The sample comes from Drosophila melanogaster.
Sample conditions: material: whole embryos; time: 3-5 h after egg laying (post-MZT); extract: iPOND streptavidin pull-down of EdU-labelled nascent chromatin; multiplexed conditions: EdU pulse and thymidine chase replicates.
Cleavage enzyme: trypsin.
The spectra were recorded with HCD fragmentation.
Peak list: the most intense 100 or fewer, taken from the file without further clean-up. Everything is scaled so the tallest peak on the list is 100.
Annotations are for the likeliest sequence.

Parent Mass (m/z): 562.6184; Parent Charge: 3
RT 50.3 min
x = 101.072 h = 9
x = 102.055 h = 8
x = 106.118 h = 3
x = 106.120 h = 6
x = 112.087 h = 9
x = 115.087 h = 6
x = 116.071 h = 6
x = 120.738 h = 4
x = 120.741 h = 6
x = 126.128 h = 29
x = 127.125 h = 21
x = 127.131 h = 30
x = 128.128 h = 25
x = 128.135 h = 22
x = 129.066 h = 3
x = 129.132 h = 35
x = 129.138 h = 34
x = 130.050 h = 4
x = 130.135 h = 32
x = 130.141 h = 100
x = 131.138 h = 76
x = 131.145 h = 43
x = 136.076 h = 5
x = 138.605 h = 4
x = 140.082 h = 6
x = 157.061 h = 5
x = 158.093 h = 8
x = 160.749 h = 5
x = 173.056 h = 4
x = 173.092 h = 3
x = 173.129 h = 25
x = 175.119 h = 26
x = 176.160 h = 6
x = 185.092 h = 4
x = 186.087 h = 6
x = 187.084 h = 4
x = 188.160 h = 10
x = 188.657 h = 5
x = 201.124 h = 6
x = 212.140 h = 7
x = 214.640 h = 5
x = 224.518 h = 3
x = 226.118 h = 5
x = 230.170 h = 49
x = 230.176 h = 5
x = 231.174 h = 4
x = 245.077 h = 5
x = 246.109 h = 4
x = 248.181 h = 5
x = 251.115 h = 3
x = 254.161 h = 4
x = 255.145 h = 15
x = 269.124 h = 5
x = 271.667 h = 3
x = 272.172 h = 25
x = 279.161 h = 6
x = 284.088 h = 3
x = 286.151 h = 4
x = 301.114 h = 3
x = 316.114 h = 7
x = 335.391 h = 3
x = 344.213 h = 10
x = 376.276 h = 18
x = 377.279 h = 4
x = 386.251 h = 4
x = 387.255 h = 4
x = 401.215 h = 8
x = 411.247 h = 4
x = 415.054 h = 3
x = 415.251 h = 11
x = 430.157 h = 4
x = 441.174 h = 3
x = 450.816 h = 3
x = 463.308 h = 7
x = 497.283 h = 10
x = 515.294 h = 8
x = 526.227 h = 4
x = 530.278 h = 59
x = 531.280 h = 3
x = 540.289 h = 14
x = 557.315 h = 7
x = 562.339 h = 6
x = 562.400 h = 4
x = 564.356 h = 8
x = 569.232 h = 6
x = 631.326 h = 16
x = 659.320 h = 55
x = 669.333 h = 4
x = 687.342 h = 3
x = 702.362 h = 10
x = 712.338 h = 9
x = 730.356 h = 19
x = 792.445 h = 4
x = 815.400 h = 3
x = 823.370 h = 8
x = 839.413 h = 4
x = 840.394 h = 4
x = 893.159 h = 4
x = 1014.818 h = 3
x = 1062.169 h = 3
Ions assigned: 175.119 y1, 272.172 y2, 214.640 y3++, 557.315 y4, 279.161 y4++, 344.213 b1, 415.251 b2, 530.278 b3, 659.320 b4, 730.356 b5, 158.093 y1-NH3, 254.161 y2-H2O, 255.145 y2-NH3, 411.247 y3-NH3, 540.289 y4-NH3, 839.413 y7-H2O, 840.394 y7-NH3, 631.326 a4, 702.362 a5, 301.114 int(QGD), 316.114 int(ADE), 430.157 int(QGDE), 101.072 Q immonium, 102.055 E immonium, 112.087 R-NH3 immonium, 230.170 cleaved tag, 126.128 reporter, 127.125 reporter, 127.131 reporter, 128.128 reporter, 128.135 reporter, 129.132 reporter, 129.138 reporter, 130.135 reporter, 130.141 reporter, 131.138 reporter, 131.145 reporter, 231.174 cleaved tag isotope, 531.280 b3 isotope
Assignment: (tmt)-NADEAVQGDERPR
Match confidence: very strong, 99%
Modified residues: a TMT 6/10/11-plex tag on the N-terminus; Chemical formula: C65[13C]4H113N22[15N]O26; Monoisotopic mass: 1684.8332 Da; Intensity explained: 72%; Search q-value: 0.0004; Source protein: GH08043p (Dmel\CG3223, Q9VHX2); Precursor neutral mass: 1684.833 Da; Residues whose order the peaks leave open: V6-D9